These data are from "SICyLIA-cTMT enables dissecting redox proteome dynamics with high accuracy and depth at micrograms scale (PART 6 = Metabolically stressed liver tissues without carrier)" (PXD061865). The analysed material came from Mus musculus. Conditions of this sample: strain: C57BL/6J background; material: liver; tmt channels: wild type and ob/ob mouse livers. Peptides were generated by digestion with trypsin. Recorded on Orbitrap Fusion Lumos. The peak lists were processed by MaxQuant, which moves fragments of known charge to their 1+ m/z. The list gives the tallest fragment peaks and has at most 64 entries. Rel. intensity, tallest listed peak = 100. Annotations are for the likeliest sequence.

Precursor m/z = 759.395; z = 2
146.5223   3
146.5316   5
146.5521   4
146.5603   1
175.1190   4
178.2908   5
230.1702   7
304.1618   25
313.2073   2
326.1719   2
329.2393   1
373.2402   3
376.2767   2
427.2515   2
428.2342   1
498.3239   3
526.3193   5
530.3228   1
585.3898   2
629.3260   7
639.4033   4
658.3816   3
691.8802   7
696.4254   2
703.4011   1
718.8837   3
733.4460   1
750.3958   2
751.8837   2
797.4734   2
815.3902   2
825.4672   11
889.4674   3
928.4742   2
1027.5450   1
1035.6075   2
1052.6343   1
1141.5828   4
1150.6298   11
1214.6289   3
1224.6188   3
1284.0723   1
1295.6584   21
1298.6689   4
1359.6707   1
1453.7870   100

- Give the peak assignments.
  175.1190 = y1 | 304.1618 = y2 | 629.3260 = y5 | 815.3902 = y7 | 928.4742 = y8 | 1027.5450 = y9 | 1141.5828 = y10 | 703.4011 = b4 | 889.4674 = b6 | 1214.6289 = b9 | 427.2515 = b2-CH4SO | 526.3193 = b3-CH4SO | 639.4033 = b4-CH4SO | 696.4254 = b5-CH4SO | 825.4672 = b6-CH4SO | 1035.6075 = b8-CH4SO | 1150.6298 = b9-CH4SO | 750.3958 = precursor-H2O^2 | 230.1702 = tag ion

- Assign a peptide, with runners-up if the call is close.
  [+229.1629]-M[+15.9949]NVIGEPIDER
Conf.: 99%
Competing matches: none found

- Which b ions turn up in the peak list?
  b4, b6 and b9.